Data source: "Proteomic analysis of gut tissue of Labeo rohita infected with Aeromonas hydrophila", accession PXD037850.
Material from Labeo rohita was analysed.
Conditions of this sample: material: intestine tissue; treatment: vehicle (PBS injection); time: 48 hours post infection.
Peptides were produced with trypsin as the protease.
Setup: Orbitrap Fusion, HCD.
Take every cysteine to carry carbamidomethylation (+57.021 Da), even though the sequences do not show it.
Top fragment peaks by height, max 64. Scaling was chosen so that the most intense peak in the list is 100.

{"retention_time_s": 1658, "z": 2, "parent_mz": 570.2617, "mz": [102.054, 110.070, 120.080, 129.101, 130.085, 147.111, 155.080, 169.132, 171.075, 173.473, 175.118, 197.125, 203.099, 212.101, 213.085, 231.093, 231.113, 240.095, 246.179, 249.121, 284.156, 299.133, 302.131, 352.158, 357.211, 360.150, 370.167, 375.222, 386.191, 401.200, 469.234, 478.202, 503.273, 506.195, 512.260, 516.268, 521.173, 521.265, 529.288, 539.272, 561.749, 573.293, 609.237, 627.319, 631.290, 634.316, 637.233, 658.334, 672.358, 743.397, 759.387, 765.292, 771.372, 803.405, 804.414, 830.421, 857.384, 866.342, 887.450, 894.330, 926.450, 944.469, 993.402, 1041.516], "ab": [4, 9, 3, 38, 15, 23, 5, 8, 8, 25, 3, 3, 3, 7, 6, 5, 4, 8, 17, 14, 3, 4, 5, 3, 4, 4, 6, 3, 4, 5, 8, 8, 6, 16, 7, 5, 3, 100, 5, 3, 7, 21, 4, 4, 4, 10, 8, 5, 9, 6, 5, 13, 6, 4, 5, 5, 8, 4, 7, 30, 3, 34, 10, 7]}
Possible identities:
* (-17.03)-QQEHMQEVK (0.99)
Formula: C47H74N14O17S
Monoisotopic mass: 1138.5077 Da
Mass error: +1.0 ppm
Explained intensity: 39%
Bonds covered: 7 of 8
Residues whose order the peaks leave open: Q1-Q2
Fragment assignments: {"102.054": "immonium E", "110.070": "immonium H", "129.101": "y1-H2O", "130.085": "y1-NH3", "147.111": "y1", "212.101": "a2", "240.095": "b2", "246.179": "y2", "357.211": "y3-H2O", "375.222": "y3", "386.191": "y6++", "478.202": "a4", "503.273": "y4", "506.195": "b4", "609.237": "a5", "634.316": "y5", "637.233": "b5", "765.292": "b6", "771.372": "y6", "866.342": "a7", "894.330": "b7", "993.402": "b8"}
Apparently also in the isolation window: VPGGSAVGGPNTK/2 at m/z 570.80, with b2 197.125, b6 469.234, y5 516.268, y6 573.293, y7 672.358, y8 743.397, y10 887.450, y11 944.469, y12 1041.516